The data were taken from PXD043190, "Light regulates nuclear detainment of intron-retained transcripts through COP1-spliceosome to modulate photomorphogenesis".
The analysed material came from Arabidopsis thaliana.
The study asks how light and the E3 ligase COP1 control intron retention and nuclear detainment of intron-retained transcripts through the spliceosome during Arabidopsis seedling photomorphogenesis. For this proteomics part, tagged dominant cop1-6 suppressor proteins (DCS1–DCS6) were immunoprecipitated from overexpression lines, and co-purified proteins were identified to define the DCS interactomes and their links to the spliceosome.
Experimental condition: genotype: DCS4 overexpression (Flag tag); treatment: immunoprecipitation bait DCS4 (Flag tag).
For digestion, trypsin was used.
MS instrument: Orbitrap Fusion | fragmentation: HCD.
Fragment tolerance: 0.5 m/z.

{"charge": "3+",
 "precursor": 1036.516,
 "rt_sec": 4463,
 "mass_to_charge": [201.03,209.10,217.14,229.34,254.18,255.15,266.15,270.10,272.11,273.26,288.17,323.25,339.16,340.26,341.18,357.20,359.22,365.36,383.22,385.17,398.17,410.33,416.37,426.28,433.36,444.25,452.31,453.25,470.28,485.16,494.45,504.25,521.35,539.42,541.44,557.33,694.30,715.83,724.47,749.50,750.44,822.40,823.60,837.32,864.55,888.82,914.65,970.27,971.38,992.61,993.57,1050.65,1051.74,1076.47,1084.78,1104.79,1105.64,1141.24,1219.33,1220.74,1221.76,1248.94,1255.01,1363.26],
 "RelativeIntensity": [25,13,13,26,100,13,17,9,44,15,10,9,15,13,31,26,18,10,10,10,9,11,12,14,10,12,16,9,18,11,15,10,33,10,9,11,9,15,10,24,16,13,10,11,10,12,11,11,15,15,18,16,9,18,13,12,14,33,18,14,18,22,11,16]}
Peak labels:
229.34	y2 +PI
357.20	y3 +Q
494.45	y4 +H
749.50	y7 +GPT
864.55	y8 +D
993.57	y9 +E
1050.65	y10 +G
1220.74	y12 +GL
837.32	y16^2
201.03	b2 +IS
272.11	b3 +A
385.17	b4 +L
1104.79	b11
254.18	b3-H2O
1051.74	y10 iso1
Ranked matches:
1. ISALSEAGVIYVMTHDSIGLGEDGPTHQPI, highly likely
Modifications: none
Formula: C136H215N35O46S
Intensity explained: 34%
Bond coverage: 13 of 29
Neutral mass: 3106.526 Da